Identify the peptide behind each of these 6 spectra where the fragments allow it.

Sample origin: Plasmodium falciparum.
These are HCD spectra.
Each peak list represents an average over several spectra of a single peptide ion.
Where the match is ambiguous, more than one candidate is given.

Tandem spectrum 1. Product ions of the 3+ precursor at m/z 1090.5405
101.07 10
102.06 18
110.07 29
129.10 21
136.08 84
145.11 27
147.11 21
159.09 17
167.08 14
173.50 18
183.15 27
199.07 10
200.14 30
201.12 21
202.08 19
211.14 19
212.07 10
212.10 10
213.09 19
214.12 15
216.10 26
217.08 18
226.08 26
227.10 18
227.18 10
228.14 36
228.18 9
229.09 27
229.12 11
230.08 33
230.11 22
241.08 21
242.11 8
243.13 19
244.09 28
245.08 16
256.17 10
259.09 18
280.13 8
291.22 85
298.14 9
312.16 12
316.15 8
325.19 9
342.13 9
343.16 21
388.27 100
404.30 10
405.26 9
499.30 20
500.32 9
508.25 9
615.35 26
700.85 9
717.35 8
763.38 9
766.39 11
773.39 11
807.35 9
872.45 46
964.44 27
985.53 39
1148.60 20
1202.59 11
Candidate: (itraq4)-EIIDQELYSS(ph)NLLTNPLNNDIEEPK(itraq4)
How sure: 45%
Also possible: (itraq4)-EIIDQELYS(ph)SNLLTNPLNNDIEEPK(itraq4) (confidence 40%)
Peak assignments for the leading candidate:
101.07 10 Imm-Q
102.06 18 Imm-E
110.07 29 n/a
129.10 21 n/a
136.08 84 Imm-Y
145.11 27 intact tag
147.11 21 n/a
159.09 17 n/a
167.08 14 n/a
173.50 18 n/a
183.15 27 n/a
199.07 10 n/a
200.14 30 n/a
201.12 21 n/a
202.08 19 n/a
211.14 19 n/a
212.07 10 n/a
212.10 10 n/a
213.09 19 n/a
214.12 15 n/a
216.10 26 n/a
217.08 18 n/a
226.08 26 n/a
227.10 18 n/a
227.18 10 n/a
228.14 36 n/a
228.18 9 n/a
229.09 27 n/a
229.12 11 n/a
230.08 33 n/a
230.11 22 n/a
241.08 21 n/a
242.11 8 n/a
243.13 19 n/a
244.09 28 n/a
245.08 16 n/a
256.17 10 n/a
259.09 18 n/a
280.13 8 n/a
291.22 85 y(1)+
298.14 9 n/a
312.16 12 n/a
316.15 8 n/a
325.19 9 internal NPL
342.13 9 n/a
343.16 21 internal NDI
388.27 100 y(2)+
404.30 10 n/a
405.26 9 n/a
499.30 20 y(3)-H2O+
500.32 9 b(3)+
508.25 9 n/a
615.35 26 b(4)+
700.85 9 n/a
717.35 8 n/a
763.38 9 n/a
766.39 11 n/a
773.39 11 n/a
807.35 9 n/a
872.45 46 b(6)+
964.44 27 n/a
985.53 39 b(7)+
1148.60 20 b(8)+
1202.59 11 n/a

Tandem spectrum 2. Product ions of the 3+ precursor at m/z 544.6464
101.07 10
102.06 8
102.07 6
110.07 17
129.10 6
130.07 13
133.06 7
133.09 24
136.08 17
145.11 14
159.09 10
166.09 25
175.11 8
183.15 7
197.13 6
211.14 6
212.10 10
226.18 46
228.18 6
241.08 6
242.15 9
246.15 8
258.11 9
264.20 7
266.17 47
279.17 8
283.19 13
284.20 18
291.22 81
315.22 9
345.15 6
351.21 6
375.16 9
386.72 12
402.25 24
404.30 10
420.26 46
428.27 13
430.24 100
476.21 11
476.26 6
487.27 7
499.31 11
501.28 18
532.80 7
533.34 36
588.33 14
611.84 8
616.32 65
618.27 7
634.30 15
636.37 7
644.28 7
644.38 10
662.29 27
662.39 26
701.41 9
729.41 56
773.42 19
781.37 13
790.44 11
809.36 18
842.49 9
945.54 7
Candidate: (itraq4)-GLDWLLQEIEK(itraq4)
How sure: 99%
Also possible: none found
Peak assignments:
101.07 10 Imm-Q
102.06 8 Imm-E
102.07 6 n/a
110.07 17 n/a
129.10 6 n/a
130.07 13 n/a
133.06 7 n/a
133.09 24 n/a
136.08 17 n/a
145.11 14 intact tag
159.09 10 Imm-W
166.09 25 n/a
175.11 8 n/a
183.15 7 n/a
197.13 6 n/a
211.14 6 n/a
212.10 10 n/a
226.18 46 n/a
228.18 6 n/a
241.08 6 n/a
242.15 9 internal LQ
246.15 8 n/a
258.11 9 internal QE
264.20 7 n/a
266.17 47 n/a
279.17 8 n/a
283.19 13 n/a
284.20 18 n/a
291.22 81 y(1)+
315.22 9 b(2)+
345.15 6 n/a
351.21 6 n/a
375.16 9 n/a
386.72 12 y(5)-H2O++
402.25 24 a(3)+
404.30 10 n/a
420.26 46 y(2)+
428.27 13 n/a
430.24 100 b(3)+
476.21 11 n/a
476.26 6 n/a
487.27 7 n/a
499.31 11 n/a
501.28 18 n/a
532.80 7 n/a
533.34 36 y(3)+
588.33 14 a(4)+
611.84 8 n/a
616.32 65 b(4)+
618.27 7 n/a
634.30 15 n/a
636.37 7 n/a
644.28 7 n/a
644.38 10 y(4)-H2O+
662.29 27 n/a
662.39 26 y(4)+
701.41 9 a(5)+
729.41 56 b(5)+
773.42 19 y(5)-NH3+
781.37 13 n/a
790.44 11 y(5)+
809.36 18 n/a
842.49 9 b(6)+
945.54 7 n/a

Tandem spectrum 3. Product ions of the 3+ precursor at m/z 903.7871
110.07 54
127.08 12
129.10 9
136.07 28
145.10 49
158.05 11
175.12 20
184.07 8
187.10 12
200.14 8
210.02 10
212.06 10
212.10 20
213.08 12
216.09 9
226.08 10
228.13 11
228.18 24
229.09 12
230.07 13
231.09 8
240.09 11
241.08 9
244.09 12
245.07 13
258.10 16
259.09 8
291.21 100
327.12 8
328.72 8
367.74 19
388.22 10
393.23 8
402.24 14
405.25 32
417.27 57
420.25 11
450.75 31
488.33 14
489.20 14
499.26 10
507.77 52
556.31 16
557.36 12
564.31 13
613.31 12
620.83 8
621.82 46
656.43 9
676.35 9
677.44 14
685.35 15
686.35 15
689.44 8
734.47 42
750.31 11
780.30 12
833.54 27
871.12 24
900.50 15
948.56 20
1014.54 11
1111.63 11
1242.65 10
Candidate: (itraq4)-AK(itraq4)S(ph)VEDNLDEEYDVGK(itraq4)NK(itraq4)
How sure: 99%
Also possible: none found
Peak assignments:
110.07 54 n/a
127.08 12 n/a
129.10 9 n/a
136.07 28 Imm-Y
145.10 49 intact tag
158.05 11 n/a
175.12 20 n/a
184.07 8 n/a
187.10 12 n/a
200.14 8 internal NL-CO
210.02 10 n/a
212.06 10 n/a
212.10 20 n/a
213.08 12 n/a
216.09 9 n/a
226.08 10 n/a
228.13 11 internal NL
228.18 24 n/a
229.09 12 n/a
230.07 13 internal DN
231.09 8 internal EE-CO
240.09 11 n/a
241.08 9 internal EE-H2O
244.09 12 n/a
245.07 13 internal ED
258.10 16 n/a
259.09 8 internal EE
291.21 100 y(1)+
327.12 8 n/a
328.72 8 b(4)-H3PO4++
367.74 19 y(4)++
388.22 10 y(2)-NH3+
393.23 8 b(5)-H3PO4++
402.24 14 n/a
405.25 32 y(2)+
417.27 57 y(5)++
420.25 11 n/a
450.75 31 b(6)-H3PO4++
488.33 14 b(2)+
489.20 14 n/a
499.26 10 n/a
507.77 52 b(7)-H3PO4++
556.31 16 y(7)++
557.36 12 b(3)-H3PO4+
564.31 13 b(8)-H3PO4++
613.31 12 n/a
620.83 8 y(8)++
621.82 46 b(9)-H3PO4++
656.43 9 b(4)-H3PO4+
676.35 9 y(9)-H2O++
677.44 14 y(3)+
685.35 15 y(9)++
686.35 15 b(10)-H3PO4++
689.44 8 n/a
734.47 42 y(4)+
750.31 11 n/a
780.30 12 n/a
833.54 27 y(5)+
871.12 24 prec-H3PO4+++
900.50 15 b(6)-H3PO4+
948.56 20 y(6)+
1014.54 11 b(7)-H3PO4+
1111.63 11 y(7)+
1242.65 10 b(9)-H3PO4+

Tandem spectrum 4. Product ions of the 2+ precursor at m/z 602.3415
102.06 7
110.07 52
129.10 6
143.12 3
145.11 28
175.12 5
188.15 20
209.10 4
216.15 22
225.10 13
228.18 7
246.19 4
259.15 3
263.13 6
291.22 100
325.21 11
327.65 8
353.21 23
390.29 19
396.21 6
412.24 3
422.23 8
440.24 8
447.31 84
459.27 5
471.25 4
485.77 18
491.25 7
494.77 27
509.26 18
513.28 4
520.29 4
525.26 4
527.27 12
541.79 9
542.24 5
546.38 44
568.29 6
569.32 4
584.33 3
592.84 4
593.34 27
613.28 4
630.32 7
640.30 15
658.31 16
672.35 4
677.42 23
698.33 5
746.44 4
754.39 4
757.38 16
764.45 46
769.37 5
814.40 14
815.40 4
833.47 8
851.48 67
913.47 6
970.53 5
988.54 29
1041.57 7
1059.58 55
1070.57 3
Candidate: (itraq4)-AHSSMVGVK(itraq4)
How sure: 99%
Also possible: none found
Peak assignments:
102.06 7 n/a
110.07 52 Imm-H
129.10 6 n/a
143.12 3 n/a
145.11 28 intact tag
175.12 5 n/a
188.15 20 a(1)+
209.10 4 n/a
216.15 22 b(1)+
225.10 13 internal HS
228.18 7 n/a
246.19 4 n/a
259.15 3 n/a
263.13 6 n/a
291.22 100 y(1)+
325.21 11 a(2)+
327.65 8 n/a
353.21 23 b(2)+
390.29 19 y(2)+
396.21 6 n/a
412.24 3 a(3)+
422.23 8 b(3)-H2O+
440.24 8 b(3)+
447.31 84 y(3)+
459.27 5 n/a
471.25 4 n/a
485.77 18 y(8)-H2O++
491.25 7 n/a
494.77 27 y(8)++
509.26 18 b(4)-H2O+
513.28 4 n/a
520.29 4 n/a
525.26 4 n/a
527.27 12 b(4)+
541.79 9 n/a
542.24 5 n/a
546.38 44 y(4)+
568.29 6 n/a
569.32 4 n/a
584.33 3 n/a
592.84 4 n/a
593.34 27 prec-H2O++
613.28 4 n/a
630.32 7 a(5)+
640.30 15 b(5)-H2O+
658.31 16 b(5)+
672.35 4 n/a
677.42 23 y(5)+
698.33 5 n/a
746.44 4 y(6)-H2O+
754.39 4 n/a
757.38 16 b(6)+
764.45 46 y(6)+
769.37 5 n/a
814.40 14 b(7)+
815.40 4 b(7)+ iso1
833.47 8 y(7)-H2O+
851.48 67 y(7)+
913.47 6 b(8)+
970.53 5 y(8)-H2O+
988.54 29 y(8)+
1041.57 7 n/a
1059.58 55 n/a
1070.57 3 n/a

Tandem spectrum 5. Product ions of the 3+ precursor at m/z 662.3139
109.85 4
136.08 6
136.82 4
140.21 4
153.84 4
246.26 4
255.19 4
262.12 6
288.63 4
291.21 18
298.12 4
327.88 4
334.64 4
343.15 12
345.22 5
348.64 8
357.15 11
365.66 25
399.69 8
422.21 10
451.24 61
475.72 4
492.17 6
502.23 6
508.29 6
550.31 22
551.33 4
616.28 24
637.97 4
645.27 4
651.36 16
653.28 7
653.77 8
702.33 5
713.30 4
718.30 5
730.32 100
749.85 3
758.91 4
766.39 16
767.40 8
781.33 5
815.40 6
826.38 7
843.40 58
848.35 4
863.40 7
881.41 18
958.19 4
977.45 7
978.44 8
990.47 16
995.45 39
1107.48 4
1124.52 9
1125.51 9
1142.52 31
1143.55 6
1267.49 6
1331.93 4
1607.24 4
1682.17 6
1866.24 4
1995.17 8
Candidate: (itraq4)-ENNNNIFNDDTVC(cam)K(itraq4)
How sure: 99%
Also possible: none found
Peak assignments:
109.85 4 n/a
136.08 6 n/a
136.82 4 n/a
140.21 4 n/a
153.84 4 n/a
246.26 4 n/a
255.19 4 n/a
262.12 6 internal FN
288.63 4 n/a
291.21 18 y(1)+
298.12 4 n/a
327.88 4 n/a
334.64 4 n/a
343.15 12 n/a
345.22 5 n/a
348.64 8 n/a
357.15 11 n/a
365.66 25 n/a
399.69 8 n/a
422.21 10 n/a
451.24 61 y(2)+
475.72 4 n/a
492.17 6 internal FNDD
502.23 6 b(3)+
508.29 6 n/a
550.31 22 y(3)+
551.33 4 n/a
616.28 24 b(4)+
637.97 4 n/a
645.27 4 n/a
651.36 16 y(4)+
653.28 7 n/a
653.77 8 n/a
702.33 5 a(5)+
713.30 4 b(5)-NH3+
718.30 5 n/a
730.32 100 b(5)+
749.85 3 n/a
758.91 4 n/a
766.39 16 y(5)+
767.40 8 y(5)+ iso1
781.33 5 n/a
815.40 6 a(6)+
826.38 7 b(6)-NH3+
843.40 58 b(6)+
848.35 4 n/a
863.40 7 y(6)-H2O+
881.41 18 y(6)+
958.19 4 n/a
977.45 7 y(7)-H2O+
978.44 8 y(7)-H2O+ iso1
990.47 16 b(7)+
995.45 39 y(7)+
1107.48 4 n/a
1124.52 9 y(8)-H2O+
1125.51 9 y(8)-H2O+ iso1
1142.52 31 y(8)+
1143.55 6 n/a
1267.49 6 n/a
1331.93 4 n/a
1607.24 4 n/a
1682.17 6 n/a
1866.24 4 n/a
1995.17 8 n/a

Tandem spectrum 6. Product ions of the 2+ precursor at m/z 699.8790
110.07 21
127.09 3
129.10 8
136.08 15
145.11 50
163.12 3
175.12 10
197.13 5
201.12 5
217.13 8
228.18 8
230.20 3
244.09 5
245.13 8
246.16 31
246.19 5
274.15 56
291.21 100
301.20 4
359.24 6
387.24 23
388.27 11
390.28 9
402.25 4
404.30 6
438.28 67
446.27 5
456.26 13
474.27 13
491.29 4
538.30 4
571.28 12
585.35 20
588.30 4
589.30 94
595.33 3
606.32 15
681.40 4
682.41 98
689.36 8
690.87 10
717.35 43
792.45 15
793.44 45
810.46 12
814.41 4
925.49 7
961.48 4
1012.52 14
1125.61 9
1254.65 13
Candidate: (itraq4)-ELSDQPFFK(itraq4)
How sure: 99%
Also possible: none found
Peak assignments:
110.07 21 n/a
127.09 3 n/a
129.10 8 n/a
136.08 15 n/a
145.11 50 intact tag
163.12 3 n/a
175.12 10 n/a
197.13 5 n/a
201.12 5 internal LS
217.13 8 internal PF-CO
228.18 8 n/a
230.20 3 n/a
244.09 5 internal DQ
245.13 8 internal PF
246.16 31 a(1)+
246.19 5 n/a
274.15 56 b(1)+
291.21 100 y(1)+
301.20 4 n/a
359.24 6 a(2)+
387.24 23 b(2)+
388.27 11 n/a
390.28 9 n/a
402.25 4 n/a
404.30 6 n/a
438.28 67 y(2)+
446.27 5 a(3)+
456.26 13 b(3)-H2O+
474.27 13 b(3)+
491.29 4 n/a
538.30 4 n/a
571.28 12 b(4)-H2O+
585.35 20 y(3)+
588.30 4 n/a
589.30 94 b(4)+
595.33 3 n/a
606.32 15 n/a
681.40 4 n/a
682.41 98 y(4)+
689.36 8 a(5)+
690.87 10 prec-H2O++
717.35 43 b(5)+
792.45 15 n/a
793.44 45 y(5)-NH3+
810.46 12 y(5)+
814.41 4 b(6)+
925.49 7 y(6)+
961.48 4 b(7)+
1012.52 14 y(7)+
1125.61 9 y(8)+
1254.65 13 n/a